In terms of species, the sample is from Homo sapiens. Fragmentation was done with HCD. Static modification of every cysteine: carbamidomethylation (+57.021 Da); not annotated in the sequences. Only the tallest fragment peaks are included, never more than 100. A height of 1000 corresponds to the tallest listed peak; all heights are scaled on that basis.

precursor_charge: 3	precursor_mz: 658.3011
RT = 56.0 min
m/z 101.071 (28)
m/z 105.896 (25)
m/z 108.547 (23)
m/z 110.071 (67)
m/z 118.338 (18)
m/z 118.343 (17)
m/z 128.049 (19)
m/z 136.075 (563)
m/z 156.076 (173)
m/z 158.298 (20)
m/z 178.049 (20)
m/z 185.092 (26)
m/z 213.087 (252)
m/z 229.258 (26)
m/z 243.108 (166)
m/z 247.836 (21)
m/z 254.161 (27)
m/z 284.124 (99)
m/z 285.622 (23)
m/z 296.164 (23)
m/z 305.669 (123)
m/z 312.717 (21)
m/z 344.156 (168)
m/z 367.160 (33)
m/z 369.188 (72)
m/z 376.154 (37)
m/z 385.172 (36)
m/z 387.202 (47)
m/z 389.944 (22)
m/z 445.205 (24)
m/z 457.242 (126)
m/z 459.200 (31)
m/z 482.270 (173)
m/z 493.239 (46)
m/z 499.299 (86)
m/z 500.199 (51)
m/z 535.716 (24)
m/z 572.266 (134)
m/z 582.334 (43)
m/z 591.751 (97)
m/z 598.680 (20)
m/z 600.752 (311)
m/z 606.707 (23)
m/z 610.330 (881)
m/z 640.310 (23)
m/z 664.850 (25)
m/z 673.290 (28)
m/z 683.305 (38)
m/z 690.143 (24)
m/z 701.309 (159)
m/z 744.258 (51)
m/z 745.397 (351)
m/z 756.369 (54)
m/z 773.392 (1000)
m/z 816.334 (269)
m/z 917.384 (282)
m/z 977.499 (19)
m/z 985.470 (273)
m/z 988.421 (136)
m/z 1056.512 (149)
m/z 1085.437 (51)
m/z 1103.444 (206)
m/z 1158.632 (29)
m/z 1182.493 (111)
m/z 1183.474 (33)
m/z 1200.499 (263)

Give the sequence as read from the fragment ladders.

The 3+ precursor ion, m/z 658.3011, has neutral mass 1971.881 Da.

y series | from C-terminus | start H2O + H+ (19.018):
y1 156.076: +137.058 = H
y2 243.108: +87.032 = S
y3 344.156: +101.048 = T
y4 457.242: +113.086 = L/I
y5 572.266: +115.024 = D
y6 701.309: +129.043 = E
y7 816.334: +115.025 = D
y8 917.384: +101.050 = T
y9 988.421: +71.037 = A
y10 1103.444: +115.023 = D
y11 1200.499: +97.055 = P
Whole peptide (MH+) minus the last y ion: 772.39 = an unresolved gap

b series, reading in from the N-terminus, initial value a proton (1.007):
b2 254.161: +253.154 = a gap, perhaps P + R
b3 369.188: +115.027 = D
b4 482.270: +113.082 = L/I
b5 610.330: +128.060 = Q
b6 773.392: +163.062 = Y
b8 985.470: +212.078 = a gap, perhaps D + P
b9 1056.512: +71.042 = A

Partial sequence: [gap 253.154]DLQYPDATDEDLTSH. Each L may be isoleucine.

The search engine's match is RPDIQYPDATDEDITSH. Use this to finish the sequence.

RP weighs 253.154, for the gap of 253.154.
Its calculated mass is 1971.881 Da, and the precursor gives 1971.881.

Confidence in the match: 99%
Fragment matches:
* 101.071 = Imm-Q
* 110.071 = Imm-H
* 136.075 = Imm-Y
* 156.076 = y1
* 185.092 = int(PD-CO)
* 213.087 = int(PD)
* 243.108 = y2
* 254.161 = b2
* 284.124 = int(PDA)
* 305.669 = b5++
* 344.156 = y3
* 369.188 = b3
* 385.172 = int(PDAT)
* 387.202 = b6++
* 457.242 = y4
* 459.200 = y8++
* 482.270 = b4
* 493.239 = b8++
* 500.199 = int(PDATD)
* 572.266 = y5
* 582.334 = a5
* 591.751 = y11-H2O++
* 600.752 = y11++
* 610.330 = b5
* 683.305 = y6-H2O
* 701.309 = y6
* 745.397 = a6
* 756.369 = b6-NH3
* 773.392 = b6
* 816.334 = y7
* 917.384 = y8
* 985.470 = b8
* 988.421 = y9
* 1056.512 = b9
* 1085.437 = y10-H2O
* 1103.444 = y10
* 1182.493 = y11-H2O
* 1200.499 = y11